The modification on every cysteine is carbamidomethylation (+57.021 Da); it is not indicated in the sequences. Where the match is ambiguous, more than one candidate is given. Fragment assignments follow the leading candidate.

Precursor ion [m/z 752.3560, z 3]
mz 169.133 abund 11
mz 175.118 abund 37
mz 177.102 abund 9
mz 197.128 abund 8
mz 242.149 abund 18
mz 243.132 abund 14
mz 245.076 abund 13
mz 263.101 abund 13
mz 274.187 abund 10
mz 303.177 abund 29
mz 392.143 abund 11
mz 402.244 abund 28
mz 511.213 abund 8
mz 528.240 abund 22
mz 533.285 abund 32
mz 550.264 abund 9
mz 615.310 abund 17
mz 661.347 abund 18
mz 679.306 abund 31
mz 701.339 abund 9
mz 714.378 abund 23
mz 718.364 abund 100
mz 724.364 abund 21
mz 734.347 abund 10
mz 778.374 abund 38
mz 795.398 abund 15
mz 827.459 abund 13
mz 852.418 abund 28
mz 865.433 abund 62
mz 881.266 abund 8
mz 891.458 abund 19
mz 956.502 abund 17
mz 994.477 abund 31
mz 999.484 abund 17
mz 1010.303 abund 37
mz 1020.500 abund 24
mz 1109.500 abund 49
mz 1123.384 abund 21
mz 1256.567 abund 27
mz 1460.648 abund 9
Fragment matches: {"y(1)+ +R": 175.118, "y(2)+ +Q": 303.177, "y(3)+ +V": 402.244, "y(4)+ +M": 533.285, "y(5)+ +Q": 661.347, "y(6)+ +G": 718.364, "y(7)+ +F": 865.433, "y(8)+ +E": 994.477, "y(9)+ +D": 1109.500, "y(10)+ +F": 1256.567, "y(12)+ +GF": 1460.648, "b(2)+ +IQ": 242.149, "b(5)+ +NGD": 528.240, "b(7)+ +PV": 724.364, "b(8)+ +A": 795.398, "b(9)+ +G": 852.418, "b(10)+ +F": 999.484, "y(6)-NH3+": 701.339, "b(5)-NH3+": 511.213, "b(8)-NH3+": 778.374, "int(PV-CO)": 169.133, "int(PV)": 197.128, "int(DE)": 245.076, "int(FD)": 263.101, "int(FDE)": 392.143}
Match: IQNGDPVAGFFDEFGQMVQR
Assignment confidence: 99%
Elemental formula: C100H147N27O31S | Calculated monoisotopic mass: 2254.0477 Da | Intensity explained: 72% | Bonds covered: 15 of 19 | Source protein: Lipoprotein (BATR1942_02175, A0ABN3Z653) | Species: Bacillus atrophaeus | Observed mass: 2254.046 Da | Order not fixed by the main ion series: I1-Q2, N3-D5, P6-V7

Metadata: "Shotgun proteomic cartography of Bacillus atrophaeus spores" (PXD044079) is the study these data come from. Sampled organism(s): Bacillus atrophaeus ATCC 9372. Sample details: strain: ATCC 9372; material: spores; extract: SDS-PAGE single band, trypsin digest. Digestion protease: trypsin. Acquired on Q Exactive HF.